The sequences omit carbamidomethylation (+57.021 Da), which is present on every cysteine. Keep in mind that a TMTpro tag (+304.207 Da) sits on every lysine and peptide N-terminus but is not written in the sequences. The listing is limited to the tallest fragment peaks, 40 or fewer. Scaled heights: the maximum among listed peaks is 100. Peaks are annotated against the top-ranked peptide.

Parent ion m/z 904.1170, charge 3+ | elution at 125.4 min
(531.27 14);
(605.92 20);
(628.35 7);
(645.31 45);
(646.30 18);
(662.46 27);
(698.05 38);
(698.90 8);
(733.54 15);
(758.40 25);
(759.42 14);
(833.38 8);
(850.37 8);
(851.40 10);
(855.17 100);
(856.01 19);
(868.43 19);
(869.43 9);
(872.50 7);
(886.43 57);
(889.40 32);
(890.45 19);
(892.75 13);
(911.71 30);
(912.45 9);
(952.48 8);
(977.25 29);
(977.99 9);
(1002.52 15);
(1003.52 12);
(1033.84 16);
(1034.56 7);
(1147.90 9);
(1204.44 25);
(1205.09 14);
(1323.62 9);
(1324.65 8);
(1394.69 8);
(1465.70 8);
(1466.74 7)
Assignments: 531.27 (y4); 605.92 (b7²⁺); 628.35 (y5-NH3); 645.31 (y5); 646.30 (y5 iso1); 662.46 (b8²⁺); 698.05 (b9²⁺); 733.54 (b10²⁺); 758.40 (y6); 759.42 (y6 iso1); 855.17 (b12²⁺); 872.50 (y7-NH3); 889.40 (y7); 890.45 (y7 iso1); 911.71 (b13²⁺); 952.48 (b5); 977.25 (b14²⁺); 1002.52 (y8); 1003.52 (y8 iso1); 1033.84 (b15²⁺); 1147.90 (b17²⁺); 1204.44 (b18²⁺); 1323.62 (b8); 1324.65 (b8 iso1); 1394.69 (b9); 1465.70 (b10); 1466.74 (b10 iso1)
Top hit: QQDFEEELAANEIMLNNLER
Estimated confidence: 0.90
Modified residues: only the fixed ones
Calculated monoisotopic mass: 2709.3240 Da
Matched intensity: 75%
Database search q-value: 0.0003
Source protein: Spectrin alpha chain, erythrocytic 1 (Spta1, D4A678)
Location: 621-640
Organism: Rattus norvegicus
Residues the ladder does not order: Q1-E5, N11-E12, E19-R20

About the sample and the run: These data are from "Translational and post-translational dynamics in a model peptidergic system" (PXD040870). The sample is from Rattus norvegicus. Recorded for this sample: strain: Sprague Dawley; material: supraoptic nucleus (neuronal cell bodies); group: treatments mixed within TMT plex: control and 48 h water deprivation; fraction: 12. Digestion enzyme: trypsin. Acquisition details: instrument Orbitrap Fusion Lumos, fragmentation CID. Low-resolution MS/MS; allow 0.5 m/z on fragment masses.